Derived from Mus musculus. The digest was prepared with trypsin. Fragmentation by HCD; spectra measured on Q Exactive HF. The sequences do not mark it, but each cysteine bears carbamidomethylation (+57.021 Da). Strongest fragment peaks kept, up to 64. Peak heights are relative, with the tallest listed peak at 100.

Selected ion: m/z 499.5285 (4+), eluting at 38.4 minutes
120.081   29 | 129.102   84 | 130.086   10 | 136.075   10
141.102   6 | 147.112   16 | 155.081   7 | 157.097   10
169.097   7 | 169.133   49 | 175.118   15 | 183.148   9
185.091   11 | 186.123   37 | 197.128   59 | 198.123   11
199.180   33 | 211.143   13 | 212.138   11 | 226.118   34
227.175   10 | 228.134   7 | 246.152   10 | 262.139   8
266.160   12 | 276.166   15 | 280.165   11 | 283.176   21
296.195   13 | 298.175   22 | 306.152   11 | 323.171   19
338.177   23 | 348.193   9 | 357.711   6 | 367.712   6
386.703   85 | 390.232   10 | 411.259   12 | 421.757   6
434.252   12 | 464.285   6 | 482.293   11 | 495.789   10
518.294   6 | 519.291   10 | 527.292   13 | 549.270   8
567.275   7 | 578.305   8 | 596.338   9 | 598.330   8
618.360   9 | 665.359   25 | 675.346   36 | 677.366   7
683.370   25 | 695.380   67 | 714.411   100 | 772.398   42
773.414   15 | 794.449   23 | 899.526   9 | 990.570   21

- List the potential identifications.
  SPLLAGGSPPQPVVPAHKDK (confident, 99%)

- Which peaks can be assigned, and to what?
  - 147.11: y1
- 262.14: y2
- 390.23: y3
- 527.29: y4
- 598.33: y5
- 695.38: y6
- 348.19: y6^2
- 794.45: y7
- 990.57: y9
- 495.79: y9^2
- 185.09: b2
- 298.18: b3
- 411.26: b4
- 482.29: b5
- 596.34: b7
- 683.37: b8
- 129.10: y1-H2O
- 130.09: y1-NH3
- 677.37: y6-H2O
- 280.17: b3-H2O
- 464.29: b5-H2O
- 665.36: b8-H2O
- 157.10: a2
- 296.20: internal PVV
- 306.15: internal PAH
- 323.17: internal PPQ
- 434.25: internal PAHK
- 519.29: internal PPQPV
- 618.36: internal PPQPVV